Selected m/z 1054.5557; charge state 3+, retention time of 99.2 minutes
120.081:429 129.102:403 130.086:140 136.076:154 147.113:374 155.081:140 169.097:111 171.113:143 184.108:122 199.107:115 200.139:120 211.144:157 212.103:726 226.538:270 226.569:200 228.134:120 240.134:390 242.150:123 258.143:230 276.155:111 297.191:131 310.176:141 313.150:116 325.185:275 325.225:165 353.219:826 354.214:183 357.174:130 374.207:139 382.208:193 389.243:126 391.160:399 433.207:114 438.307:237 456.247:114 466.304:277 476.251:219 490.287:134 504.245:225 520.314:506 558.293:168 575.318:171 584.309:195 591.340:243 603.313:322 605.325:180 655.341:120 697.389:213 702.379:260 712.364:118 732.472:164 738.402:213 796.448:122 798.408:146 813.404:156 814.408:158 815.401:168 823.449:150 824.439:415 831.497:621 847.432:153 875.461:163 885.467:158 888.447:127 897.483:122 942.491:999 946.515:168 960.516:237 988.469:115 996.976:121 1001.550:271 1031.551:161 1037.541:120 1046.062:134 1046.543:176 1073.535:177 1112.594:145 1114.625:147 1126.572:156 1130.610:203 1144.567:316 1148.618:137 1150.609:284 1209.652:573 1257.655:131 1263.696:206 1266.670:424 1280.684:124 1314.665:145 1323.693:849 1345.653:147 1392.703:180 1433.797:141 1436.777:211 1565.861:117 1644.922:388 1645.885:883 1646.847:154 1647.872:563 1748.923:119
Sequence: FGADIVVGEGQALGVTPNLGGPGIGFFTTLEK (confidence 0.99)
Theoretical neutral mass: 3160.6445 Da
Bond coverage: 24 of 31
Protein match: Probable glycine dehydrogenase (decarboxylating) subunit 1 (gcvPA, H9UCE7)
Position in protein: 254-285
Species: Fervidobacterium pennivorans
Observed mass: 3160.645 Da
Residues the ladder does not order: F1-D4, G8-E9, G10-Q11, P17-N18, G23-I24
Labelled peaks: 147.11: y1 | 276.16: y2 | 389.24: y3 | 490.29: y4 | 591.34: y5 | 738.40: y6 | 885.47: y7 | 942.49: y8 | 1112.59: y10 | 1209.65: y11 | 605.33: y11++ | 1266.67: y12 | 1323.69: y13 | 1436.78: y14 | 1647.87: y16 | 824.44: y16++ | 1748.92: y17 | 391.16: b4 | 504.25: b5 | 603.31: b6 | 702.38: b7 | 888.45: b9 | 1073.54: b11 | 1144.57: b12 | 1257.66: b13 | 1314.67: b14 | 129.10: y1-H2O | 130.09: y1-NH3 | 258.14: y2-H2O | 476.25: a5 | 575.32: a6 | 212.10: internal-GGP | 228.13: internal-LGG | 242.15: internal-ALG | 313.15: internal-TPN | 325.19: internal-PNL | 357.17: internal-GADI | 382.21: internal-PNLG | 120.08: imm F

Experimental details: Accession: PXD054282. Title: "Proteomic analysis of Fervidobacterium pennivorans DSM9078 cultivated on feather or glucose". The sample was prepared from Fervidobacterium pennivorans DSM 9078. Sample details: strain: DSM 9078; genome: CP003260. Digested with trypsin. The instrument used was Orbitrap Exploris 480.